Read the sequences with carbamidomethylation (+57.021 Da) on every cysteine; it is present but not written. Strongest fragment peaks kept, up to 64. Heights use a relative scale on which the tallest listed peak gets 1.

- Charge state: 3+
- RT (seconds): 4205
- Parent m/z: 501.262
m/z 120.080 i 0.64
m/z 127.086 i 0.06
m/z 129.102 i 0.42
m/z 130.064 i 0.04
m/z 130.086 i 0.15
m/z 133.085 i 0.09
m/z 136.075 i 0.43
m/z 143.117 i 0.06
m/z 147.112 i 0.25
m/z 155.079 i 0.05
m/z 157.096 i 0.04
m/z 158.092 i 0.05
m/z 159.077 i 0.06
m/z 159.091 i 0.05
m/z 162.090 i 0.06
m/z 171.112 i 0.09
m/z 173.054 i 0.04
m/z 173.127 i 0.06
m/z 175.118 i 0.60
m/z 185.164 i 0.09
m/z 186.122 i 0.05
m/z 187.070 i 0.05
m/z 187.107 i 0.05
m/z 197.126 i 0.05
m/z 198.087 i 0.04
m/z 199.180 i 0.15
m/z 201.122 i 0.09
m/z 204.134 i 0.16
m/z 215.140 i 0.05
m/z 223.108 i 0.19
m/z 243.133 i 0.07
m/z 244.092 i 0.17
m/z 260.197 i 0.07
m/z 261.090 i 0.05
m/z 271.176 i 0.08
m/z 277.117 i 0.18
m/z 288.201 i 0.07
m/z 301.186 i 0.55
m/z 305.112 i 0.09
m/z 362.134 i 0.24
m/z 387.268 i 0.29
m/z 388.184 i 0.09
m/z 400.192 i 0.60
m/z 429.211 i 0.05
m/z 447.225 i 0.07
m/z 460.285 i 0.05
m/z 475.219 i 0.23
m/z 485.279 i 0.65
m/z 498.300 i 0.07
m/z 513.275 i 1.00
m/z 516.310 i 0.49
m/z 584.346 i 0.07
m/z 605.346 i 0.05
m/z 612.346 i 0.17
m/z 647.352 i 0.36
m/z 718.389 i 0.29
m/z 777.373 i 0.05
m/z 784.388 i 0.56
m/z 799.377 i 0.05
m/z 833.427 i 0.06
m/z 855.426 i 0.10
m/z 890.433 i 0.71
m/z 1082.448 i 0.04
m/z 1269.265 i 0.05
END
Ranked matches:
  RENIVGDAMEVLR (prob. 0.99)
PTMs: none
Chemical formula: C62H108N20O21S
Calculated monoisotopic mass: 1500.7719 Da
Explained intensity: 58%
Bond coverage: 9 of 12
Organism: Mus musculus
Residues whose order the peaks leave open: R1-N3, G6-D7
Fragment annotation: internal VG-CO (129.102), internal VG (157.096), y1-NH3 (158.092), internal DA-CO (159.077), internal GD (173.054), y1 (175.118), internal DA (187.070), internal EN (244.092), internal ME (261.090), y2-NH3 (271.176), y2 (288.201), y3 (387.268), b3 (400.192), a4 (485.279), y4-H2O (498.300), b4 (513.275), y4 (516.310), a5 (584.346), b5 (612.346), y5 (647.352), y6 (718.389), b7 (784.388), b8 (855.426), y8 (890.433)

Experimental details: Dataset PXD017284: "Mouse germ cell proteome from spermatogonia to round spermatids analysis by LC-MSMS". The sample analysed here came from Mus musculus. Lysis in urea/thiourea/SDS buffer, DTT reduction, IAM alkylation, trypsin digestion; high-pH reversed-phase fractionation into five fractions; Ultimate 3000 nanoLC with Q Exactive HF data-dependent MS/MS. Proteins were subjected to digestion with trypsin. The spectra come from Q Exactive HF, and fragmentation was by HCD.